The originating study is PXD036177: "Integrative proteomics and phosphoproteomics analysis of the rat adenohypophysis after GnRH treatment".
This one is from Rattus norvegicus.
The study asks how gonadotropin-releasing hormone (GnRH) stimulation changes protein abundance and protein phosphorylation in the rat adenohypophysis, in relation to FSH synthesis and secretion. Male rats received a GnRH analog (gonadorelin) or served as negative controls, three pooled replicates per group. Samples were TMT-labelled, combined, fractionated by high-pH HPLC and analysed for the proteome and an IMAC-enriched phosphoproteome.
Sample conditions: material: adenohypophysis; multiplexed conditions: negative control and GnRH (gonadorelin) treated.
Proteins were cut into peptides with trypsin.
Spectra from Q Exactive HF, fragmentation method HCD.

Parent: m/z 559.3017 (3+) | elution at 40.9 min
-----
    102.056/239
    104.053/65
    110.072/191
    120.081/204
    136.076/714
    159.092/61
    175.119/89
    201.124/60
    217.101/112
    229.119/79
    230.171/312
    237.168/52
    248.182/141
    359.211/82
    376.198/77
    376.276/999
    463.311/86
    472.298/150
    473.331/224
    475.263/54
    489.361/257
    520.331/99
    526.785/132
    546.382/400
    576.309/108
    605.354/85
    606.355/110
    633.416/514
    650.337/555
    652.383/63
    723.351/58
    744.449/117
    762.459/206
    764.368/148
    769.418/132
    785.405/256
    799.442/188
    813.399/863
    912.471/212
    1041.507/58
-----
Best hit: (tmt)-EIPTELGMTVSNR
How sure: 99%
Close rivals: none
Elemental formula: C68[13C]4H123N18[15N]O24S
Calculated monoisotopic mass: 1674.8814 Da
Matched intensity: 25%
Bond coverage: 8 of 12
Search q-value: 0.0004
Protein's organism: Rattus norvegicus
Measured neutral mass: 1674.883 Da
Order not shown by the fragments: P3-E5, G7-M8, S11-N12
Interpreted peaks: 102.056 immonium E, 104.053 immonium M, 175.119 y1, 230.171 cleaved tag, 359.211 b1, 376.198 y3, 472.298 b2, 475.263 y4, 576.309 y5, 650.337 y12-H2O++, 652.383 b4-H2O, 764.368 y7, 799.442 b5
Looks chimeric with: (tmt)-EFSGYVESGLK(tmt) [z=3] - 376.276 y1, 489.361 y2, 546.382 y3, 633.416 y4, 762.459 y5, 813.399 b5, 912.471 b6, 1041.507 b7